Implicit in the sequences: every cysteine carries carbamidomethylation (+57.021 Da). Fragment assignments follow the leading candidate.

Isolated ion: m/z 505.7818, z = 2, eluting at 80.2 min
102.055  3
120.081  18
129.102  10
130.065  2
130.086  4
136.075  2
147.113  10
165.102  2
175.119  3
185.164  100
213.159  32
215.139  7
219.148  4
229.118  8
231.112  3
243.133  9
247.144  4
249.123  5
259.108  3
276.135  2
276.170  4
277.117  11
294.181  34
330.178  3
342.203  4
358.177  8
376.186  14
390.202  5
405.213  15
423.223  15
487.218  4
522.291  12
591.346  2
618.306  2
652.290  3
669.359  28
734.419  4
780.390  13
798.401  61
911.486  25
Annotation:
185.16: a2
798.40: y6
294.18: y2
213.16: b2
669.36: y5
911.49: y7
120.08: imm. F
423.22: y3
405.21: y3-H2O
376.19: internal-EFV
780.39: y6-H2O
522.29: y4
277.12: internal-EF
147.11: y1
129.10: y1-H2O
243.13: internal-LE
358.18: internal-EFV-H2O
229.12: internal-VE
215.14: internal-LE-CO
390.20: internal-LEF
249.12: internal-EF-CO
247.14: internal-FV
276.17: y2-H2O
130.09: y1-NH3
342.20: b3
219.15: internal-FV-CO
259.11: internal-EF-H2O
102.06: imm. E
Top candidate: VLEFVEFK
ID confidence: very strong, 99%
Next best: nothing close
Calculated monoisotopic mass: 1009.5484 Da; Cleavages seen: 7 of 7; Order taken from the database: none

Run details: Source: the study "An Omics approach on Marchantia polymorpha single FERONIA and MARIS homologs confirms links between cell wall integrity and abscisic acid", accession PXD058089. The sample analysed here came from Marchantia polymorpha. Sample details: run type: fraction series; material: thallus with rhizoids; pooled conditions: Tak-1, Tak-2, Mpfer-1, Mpmri-1; extract: strong cation exchange fractionation; fraction: SCX fraction 8. Digestion: trypsin. MS instrument: Q Exactive Plus | fragmentation: HCD.